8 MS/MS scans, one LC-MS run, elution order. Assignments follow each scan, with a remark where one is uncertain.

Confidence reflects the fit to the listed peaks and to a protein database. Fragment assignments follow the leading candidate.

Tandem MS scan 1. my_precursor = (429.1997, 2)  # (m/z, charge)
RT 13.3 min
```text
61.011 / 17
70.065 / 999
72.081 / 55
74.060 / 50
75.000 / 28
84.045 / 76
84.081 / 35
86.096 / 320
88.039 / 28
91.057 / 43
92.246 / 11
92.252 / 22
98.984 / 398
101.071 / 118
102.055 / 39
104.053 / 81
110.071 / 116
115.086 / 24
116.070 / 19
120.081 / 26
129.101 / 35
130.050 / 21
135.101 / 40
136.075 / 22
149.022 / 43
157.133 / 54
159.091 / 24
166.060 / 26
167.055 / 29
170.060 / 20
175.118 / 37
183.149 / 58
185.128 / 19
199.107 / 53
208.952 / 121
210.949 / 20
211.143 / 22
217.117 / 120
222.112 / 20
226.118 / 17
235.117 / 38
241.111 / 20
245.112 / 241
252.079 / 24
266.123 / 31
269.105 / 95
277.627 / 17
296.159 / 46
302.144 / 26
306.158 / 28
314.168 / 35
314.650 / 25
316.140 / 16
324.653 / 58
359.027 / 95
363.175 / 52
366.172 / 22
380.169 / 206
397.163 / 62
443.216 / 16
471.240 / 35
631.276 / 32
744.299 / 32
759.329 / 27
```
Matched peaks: y1 175.118; y2 306.158; y3 443.216; y6 744.299; y4-H2O++ 277.627; imm. E-H2O 84.045; imm. L/I 86.096; imm. D 88.039; imm. E 102.055; imm. M 104.053; imm. H 110.071
Best candidate: LGDEHMR [40%]
Observed mass: 856.385 Da

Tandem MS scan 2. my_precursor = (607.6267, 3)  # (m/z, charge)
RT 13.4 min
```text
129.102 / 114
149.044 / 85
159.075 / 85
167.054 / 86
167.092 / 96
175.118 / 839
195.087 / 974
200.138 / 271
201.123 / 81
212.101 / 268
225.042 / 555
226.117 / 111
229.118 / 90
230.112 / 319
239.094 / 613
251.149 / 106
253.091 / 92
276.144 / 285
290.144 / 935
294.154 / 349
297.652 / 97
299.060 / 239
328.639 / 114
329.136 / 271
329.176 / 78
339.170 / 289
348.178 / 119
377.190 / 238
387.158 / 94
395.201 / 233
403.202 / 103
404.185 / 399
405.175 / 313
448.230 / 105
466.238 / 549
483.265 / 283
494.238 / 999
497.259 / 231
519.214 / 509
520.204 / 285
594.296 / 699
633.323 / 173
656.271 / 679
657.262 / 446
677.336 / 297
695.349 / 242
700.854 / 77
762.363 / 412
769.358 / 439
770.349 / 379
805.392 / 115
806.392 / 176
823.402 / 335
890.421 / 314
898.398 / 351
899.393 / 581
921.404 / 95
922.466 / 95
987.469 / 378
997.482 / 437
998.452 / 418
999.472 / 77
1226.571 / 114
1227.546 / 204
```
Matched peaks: y1 175.118; y2 290.144; y3 404.185; y4 519.214; y5 656.271; y5++ 328.639; y6 769.358; y7 898.398; y10 1226.571; b2 195.087; b3 294.154; b4 395.201; b5 466.238; b6 594.296; b6++ 297.652; b7 695.349; b7++ 348.178; b8 823.402; b9 922.466; y3-NH3 387.158; b3-H2O 276.144; b4-H2O 377.190; b5-H2O 448.230; b7-H2O 677.336; b7-H2O++ 339.170; b8-H2O 805.392; b8-H2O++ 403.202; a2 167.092; internal-VT 201.123; internal-QT-H2O 212.101; internal-VE 229.118; internal-QT 230.112; internal-LH 251.149; internal-HD 253.091; b8-H2O isotope 806.392; y7 isotope 899.393
Best candidate: HGVTAQTQVELHDNDR via the M+1 peak [95%] or HGVTAQTQVELHDN[Deamidated]DR [5%]
Matched intensity: 59%
Bond coverage: 14 of 15
Observed mass: 1819.858 Da (M+1 peak)

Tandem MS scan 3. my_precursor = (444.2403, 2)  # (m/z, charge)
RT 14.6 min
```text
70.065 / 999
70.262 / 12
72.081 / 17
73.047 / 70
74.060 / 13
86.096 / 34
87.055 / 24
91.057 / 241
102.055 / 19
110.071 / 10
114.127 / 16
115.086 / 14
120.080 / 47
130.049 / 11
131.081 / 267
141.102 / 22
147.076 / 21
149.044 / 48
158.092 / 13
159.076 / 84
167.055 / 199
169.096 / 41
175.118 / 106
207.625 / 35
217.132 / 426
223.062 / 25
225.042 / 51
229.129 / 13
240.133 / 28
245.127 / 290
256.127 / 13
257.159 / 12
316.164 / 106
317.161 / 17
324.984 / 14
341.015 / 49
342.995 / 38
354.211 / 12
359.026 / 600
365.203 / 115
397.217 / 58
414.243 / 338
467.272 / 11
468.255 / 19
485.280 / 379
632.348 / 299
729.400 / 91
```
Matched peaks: y1 175.118; y4 414.243; y4++ 207.625; y5 485.280; y6 632.348; y7 729.400; y7++ 365.203; b2 159.076; b3 256.127; y1-NH3 158.092; y2-NH3 229.129; y4-NH3 397.217; y5-NH3 468.255; a2 131.081; internal-AP-CO 141.102; internal-AP 169.096; internal-PF-CO 217.132; internal-APA 240.133; internal-PF 245.127; internal-APF 316.164; imm. P 70.065; imm. F 120.080
Best candidate: SAPFAPAAR [99%]
Matched intensity: 71%
Bond coverage: 5 of 8
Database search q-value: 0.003
Observed mass: 886.466 Da

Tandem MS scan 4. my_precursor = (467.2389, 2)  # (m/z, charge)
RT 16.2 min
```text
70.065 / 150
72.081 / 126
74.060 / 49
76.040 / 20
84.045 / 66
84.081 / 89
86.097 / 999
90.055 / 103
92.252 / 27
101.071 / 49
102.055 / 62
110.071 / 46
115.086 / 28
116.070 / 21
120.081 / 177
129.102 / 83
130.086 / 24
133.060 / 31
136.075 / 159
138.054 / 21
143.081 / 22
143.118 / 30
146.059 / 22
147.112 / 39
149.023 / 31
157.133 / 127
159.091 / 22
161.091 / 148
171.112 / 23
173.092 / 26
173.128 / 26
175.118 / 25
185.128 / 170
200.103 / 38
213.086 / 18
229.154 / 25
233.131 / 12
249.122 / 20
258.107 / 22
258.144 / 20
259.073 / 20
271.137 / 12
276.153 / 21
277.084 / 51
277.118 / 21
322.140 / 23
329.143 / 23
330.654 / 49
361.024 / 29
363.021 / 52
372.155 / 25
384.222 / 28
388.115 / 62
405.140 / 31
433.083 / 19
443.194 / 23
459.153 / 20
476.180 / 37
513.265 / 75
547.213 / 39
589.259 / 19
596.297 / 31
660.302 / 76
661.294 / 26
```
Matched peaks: y1 90.055; y2 161.091; b2 185.128; b4 384.222; b5 513.265; b6 660.302; y2-H2O 143.081; b6-CH4SO 596.297; a2 157.133; internal-AQ 200.103; internal-QE 258.107; internal-EM[Oxidation]-H2O 259.073; internal-AAQ 271.137; internal-EM[Oxidation] 277.084; internal-AQE 329.143; internal-QEM[Oxidation] 405.140; internal-AQEM[Oxidation] 476.180; imm. E-H2O 84.045; imm. L/I 86.097; imm. Q 101.071; imm. E 102.055
Best candidate: LAAQEM[Oxidation]LAA [99%]
Matched intensity: 55%
Bond coverage: 6 of 8
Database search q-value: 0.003
Observed mass: 932.463 Da

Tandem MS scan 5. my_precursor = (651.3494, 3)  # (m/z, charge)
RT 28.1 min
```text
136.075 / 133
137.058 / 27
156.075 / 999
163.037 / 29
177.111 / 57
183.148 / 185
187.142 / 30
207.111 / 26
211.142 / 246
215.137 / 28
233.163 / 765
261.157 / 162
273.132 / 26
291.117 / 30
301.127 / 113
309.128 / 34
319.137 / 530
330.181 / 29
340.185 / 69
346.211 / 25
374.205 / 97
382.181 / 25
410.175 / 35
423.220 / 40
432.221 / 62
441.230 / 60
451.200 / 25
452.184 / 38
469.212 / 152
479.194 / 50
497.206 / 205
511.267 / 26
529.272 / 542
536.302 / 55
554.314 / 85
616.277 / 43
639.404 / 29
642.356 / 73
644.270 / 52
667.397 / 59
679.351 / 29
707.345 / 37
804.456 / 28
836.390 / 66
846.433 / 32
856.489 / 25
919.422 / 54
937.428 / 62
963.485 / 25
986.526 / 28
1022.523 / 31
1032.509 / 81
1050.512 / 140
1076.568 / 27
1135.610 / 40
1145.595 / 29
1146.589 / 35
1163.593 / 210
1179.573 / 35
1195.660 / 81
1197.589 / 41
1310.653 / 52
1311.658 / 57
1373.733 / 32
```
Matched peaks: y1 156.075; y2 319.137; y3 432.221; y4 529.272; y5 642.356; y7 856.489; y10 1195.660; y15++ 846.433; b2 261.157; b11 1197.589; b12 1310.653; y2-H2O 301.127; b3-H2O 330.181; b8-H2O 836.390; b11-H2O 1179.573; a2 233.163; internal-PI-CO 183.148; internal-TL-CO 187.142; internal-PI 211.142; internal-TL 215.137; internal-GNH 309.128; internal-PIE 340.185; internal-PLY 374.205; internal-TGNH 410.175; internal-PIET 441.230; internal-PIETL 554.314; internal-PIETLL 667.397; imm. Y 136.075; b12 isotope 1311.658
Best candidate: LFSTGNHPIETLLPLYH [99%]
Matched intensity: 72%
Bond coverage: 9 of 16
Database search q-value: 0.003
Observed mass: 1951.026 Da

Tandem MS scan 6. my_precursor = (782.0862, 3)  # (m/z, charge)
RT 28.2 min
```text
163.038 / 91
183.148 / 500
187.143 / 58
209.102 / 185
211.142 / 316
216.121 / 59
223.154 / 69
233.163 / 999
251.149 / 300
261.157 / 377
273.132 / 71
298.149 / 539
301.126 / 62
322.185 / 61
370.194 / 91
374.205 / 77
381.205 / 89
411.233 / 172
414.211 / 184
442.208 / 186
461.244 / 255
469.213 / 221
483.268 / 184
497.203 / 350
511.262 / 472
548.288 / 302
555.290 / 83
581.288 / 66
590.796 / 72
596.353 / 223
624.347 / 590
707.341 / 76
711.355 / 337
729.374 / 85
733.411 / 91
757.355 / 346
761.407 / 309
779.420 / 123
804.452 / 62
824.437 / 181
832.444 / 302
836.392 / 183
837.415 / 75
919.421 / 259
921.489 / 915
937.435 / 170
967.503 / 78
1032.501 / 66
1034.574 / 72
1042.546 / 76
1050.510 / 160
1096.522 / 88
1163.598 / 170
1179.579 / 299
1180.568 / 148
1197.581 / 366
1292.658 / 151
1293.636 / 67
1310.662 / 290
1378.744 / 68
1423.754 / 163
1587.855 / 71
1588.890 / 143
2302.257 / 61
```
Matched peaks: y3 298.149; y4 411.233; y5 548.288; y6 711.355; y7 824.437; y8 921.489; y8++ 461.244; y9 1034.574; y14 1587.855; y19++ 1042.546; b2 261.157; b7 757.355; b9 967.503; b10 1096.522; b11 1197.581; b12 1310.662; b13 1423.754; b8-H2O 836.392; b11-H2O 1179.579; b11-NH3 1180.568; b12-H2O 1292.658; b12-NH3 1293.636; a2 233.163; internal-PI-CO 183.148; internal-HA 209.102; internal-PI 211.142; internal-HL-CO 223.154; internal-HL 251.149; internal-YH-CO 273.132; internal-YH 301.126; internal-LHA 322.185; internal-PLY 374.205; internal-LYH 414.211; internal-PLYH 511.262; internal-PLYHL 624.347; internal-PLYHLH 761.407
Best candidate: LFSTGNHPIETLLPLYHLHAA [99%]
Matched intensity: 72%
Bond coverage: 12 of 20
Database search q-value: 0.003
Observed mass: 2343.237 Da

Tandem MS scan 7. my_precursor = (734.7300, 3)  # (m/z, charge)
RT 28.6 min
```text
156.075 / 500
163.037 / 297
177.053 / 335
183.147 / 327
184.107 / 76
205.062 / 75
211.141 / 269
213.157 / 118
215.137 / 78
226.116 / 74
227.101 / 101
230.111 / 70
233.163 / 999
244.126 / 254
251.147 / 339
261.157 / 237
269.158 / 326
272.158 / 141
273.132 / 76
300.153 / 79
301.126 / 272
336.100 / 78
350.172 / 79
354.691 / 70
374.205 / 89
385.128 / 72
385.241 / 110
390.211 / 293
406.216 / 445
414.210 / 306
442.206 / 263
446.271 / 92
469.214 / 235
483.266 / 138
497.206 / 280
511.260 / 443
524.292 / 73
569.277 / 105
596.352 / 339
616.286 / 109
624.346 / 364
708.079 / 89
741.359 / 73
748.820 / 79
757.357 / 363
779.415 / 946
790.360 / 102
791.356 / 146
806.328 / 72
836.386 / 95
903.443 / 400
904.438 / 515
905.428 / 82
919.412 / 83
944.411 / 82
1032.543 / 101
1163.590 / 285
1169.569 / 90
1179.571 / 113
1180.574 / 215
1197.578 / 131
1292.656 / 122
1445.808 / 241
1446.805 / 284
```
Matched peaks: y1 156.075; y2 269.158; y3 406.216; y4 569.277; y6 779.415; y6++ 390.211; y12 1445.808; b2 261.157; b7 757.357; b11 1197.578; y2-H2O 251.147; b11-H2O 1179.571; b12-H2O 1292.656; a2 233.163; internal-PLY 374.205; internal-LYH 414.210; internal-PLYH 511.260; internal-PLYHL 624.346; y12 isotope 1446.805
Best candidate: LFSTGNHPIETLLPLYHLH [90%]
Matched intensity: 48%
Bond coverage: 8 of 18
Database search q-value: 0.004
Observed mass: 2201.168 Da

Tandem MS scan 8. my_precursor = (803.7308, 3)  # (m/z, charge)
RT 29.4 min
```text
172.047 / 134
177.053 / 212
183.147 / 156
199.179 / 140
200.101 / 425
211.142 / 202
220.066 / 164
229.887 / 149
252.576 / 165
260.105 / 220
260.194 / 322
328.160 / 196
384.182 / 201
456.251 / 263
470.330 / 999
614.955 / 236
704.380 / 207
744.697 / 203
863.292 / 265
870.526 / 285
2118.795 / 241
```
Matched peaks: y2 260.194; y4 470.330; y8 870.526; b2 200.101; b3 328.160; internal-LP-CO 183.147; internal-LP 211.142; internal-MQ 260.105
Best candidate: AQQAMQLM[Oxidation]QESNYTDALPLLK [50%] or AQQAM[Oxidation]QLMQESNYTDALPLLK [40%]
Observed mass: 2408.171 Da

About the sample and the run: Cleaved with trypsin. Ions fragmented via HCD.